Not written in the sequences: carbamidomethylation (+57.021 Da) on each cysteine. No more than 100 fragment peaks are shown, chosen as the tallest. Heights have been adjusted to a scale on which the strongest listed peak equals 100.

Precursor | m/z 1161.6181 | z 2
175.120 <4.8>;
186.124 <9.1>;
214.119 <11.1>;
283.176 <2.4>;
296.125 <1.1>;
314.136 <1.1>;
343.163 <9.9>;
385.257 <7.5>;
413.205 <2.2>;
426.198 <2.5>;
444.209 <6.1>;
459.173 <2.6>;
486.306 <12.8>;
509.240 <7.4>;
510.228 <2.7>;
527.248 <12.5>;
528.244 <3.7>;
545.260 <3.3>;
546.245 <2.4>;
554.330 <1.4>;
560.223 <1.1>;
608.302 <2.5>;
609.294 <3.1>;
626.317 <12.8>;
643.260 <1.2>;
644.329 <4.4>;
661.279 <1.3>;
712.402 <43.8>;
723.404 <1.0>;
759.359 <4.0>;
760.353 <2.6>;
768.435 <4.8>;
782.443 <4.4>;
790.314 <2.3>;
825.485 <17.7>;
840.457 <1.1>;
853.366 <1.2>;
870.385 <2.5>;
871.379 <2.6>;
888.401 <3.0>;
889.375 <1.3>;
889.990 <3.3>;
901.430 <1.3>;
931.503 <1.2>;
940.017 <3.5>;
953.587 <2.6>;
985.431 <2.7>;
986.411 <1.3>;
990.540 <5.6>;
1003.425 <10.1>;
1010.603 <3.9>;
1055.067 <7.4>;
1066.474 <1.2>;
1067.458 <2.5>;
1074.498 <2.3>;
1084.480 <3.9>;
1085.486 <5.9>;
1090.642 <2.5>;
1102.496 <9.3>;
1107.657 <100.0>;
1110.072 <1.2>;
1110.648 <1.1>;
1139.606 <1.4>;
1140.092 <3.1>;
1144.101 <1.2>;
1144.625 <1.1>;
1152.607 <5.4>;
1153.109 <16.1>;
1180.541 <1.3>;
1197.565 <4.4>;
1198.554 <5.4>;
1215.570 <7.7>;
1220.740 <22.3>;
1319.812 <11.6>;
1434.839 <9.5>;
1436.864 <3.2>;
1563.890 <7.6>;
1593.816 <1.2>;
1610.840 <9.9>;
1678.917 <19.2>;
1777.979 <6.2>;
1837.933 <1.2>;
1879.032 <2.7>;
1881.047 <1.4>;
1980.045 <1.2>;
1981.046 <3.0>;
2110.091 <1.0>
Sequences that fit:
#1 NVETTVDEDVLPGKLPETPLR (confidence 99%)
PTMs: none
Calculated mass: 2321.2115 Da
Precursor error: +4.4 ppm
Cleavages seen: 17 of 20
Protein: Glycoprotein integral membrane protein 1 (GINM1, Q9NU53)
Location: 211-231
Protein's organism: Homo sapiens
Order not shown by the fragments: N1-V2, P16-E17, P19-L20
Peak annotations: 175.120 = y1 | 186.124 = a2 | 214.119 = b2 | 283.176 = PGK internal | 343.163 = b3 | 385.257 = y3 | 426.198 = b4-18 | 444.209 = b4 | 459.173 = VDED internal | 486.306 = y4 | 527.248 = b5-18 | 545.260 = b5 | 554.330 = y10^2 | 626.317 = b6-18 | 644.329 = b6 | 712.402 = y6 | 759.359 = b7 | 782.443 = y14^2 | 825.485 = y7 | 870.385 = b8-18 | 871.379 = b8-17 | 888.401 = b8 | 931.503 = y17-17^2 | 940.017 = y17^2 | 953.587 = y8 | 986.411 = b9-17 | 990.540 = y18^2 | 1003.425 = b9 | 1010.603 = y9 | 1055.067 = y19^2 | 1074.498 = a10 | 1084.480 = b10-18 | 1090.642 = y10-17 | 1102.496 = b10 | 1107.657 = y10 | 1152.607 = parent-18^2 | 1153.109 = parent-17^2 | 1197.565 = b11-18 | 1198.554 = b11-17 | 1215.570 = b11 | 1220.740 = y11 | 1319.812 = y12 | 1434.839 = y13 | 1563.890 = y14 | 1593.816 = b15-17 | 1610.840 = b15 | 1678.917 = y15 | 1777.979 = y16 | 1879.032 = y17

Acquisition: Sample from Homo sapiens. Digested with trypsin. Precursors were fragmented using HCD.